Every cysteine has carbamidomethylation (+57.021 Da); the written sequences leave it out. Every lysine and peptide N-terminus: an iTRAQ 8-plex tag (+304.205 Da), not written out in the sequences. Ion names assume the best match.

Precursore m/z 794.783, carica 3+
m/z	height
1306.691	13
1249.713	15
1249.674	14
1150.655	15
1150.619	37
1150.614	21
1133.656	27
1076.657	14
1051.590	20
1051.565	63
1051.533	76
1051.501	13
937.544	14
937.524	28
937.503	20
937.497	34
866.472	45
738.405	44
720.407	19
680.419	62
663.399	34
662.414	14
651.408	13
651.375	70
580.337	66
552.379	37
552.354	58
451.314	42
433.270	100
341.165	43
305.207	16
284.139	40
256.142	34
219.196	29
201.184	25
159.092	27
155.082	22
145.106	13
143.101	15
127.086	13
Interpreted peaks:
ion	m/z
int GP-CO	127.086
int GP	155.082
imm. W	159.092
int PW-CO	256.142
int PW	284.139
b1	433.270
y1	451.314
a2	552.354
b2	580.337
b3	651.375
y3-H2O	662.414
y3-NH3	663.399
y3	680.419
b4-H2O	720.407
b4	738.405
b5	866.472
b6	937.503
b7	1051.533
y6	1076.657
y7	1133.656
b8	1150.614
b9	1249.674
b10	1306.691
Possible peptides:
1. QFASQANVVGPWIQTK (0.99)
Modified residues: only the fixed ones; Cleavages seen: 12 of 15; Observed mass: 2381.327 Da

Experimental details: Origin (species): Felis catus. Conditions of this sample: time: 7 days post-infection. Digestion of the proteins employed trypsin. Instrument: TripleTOF 5600.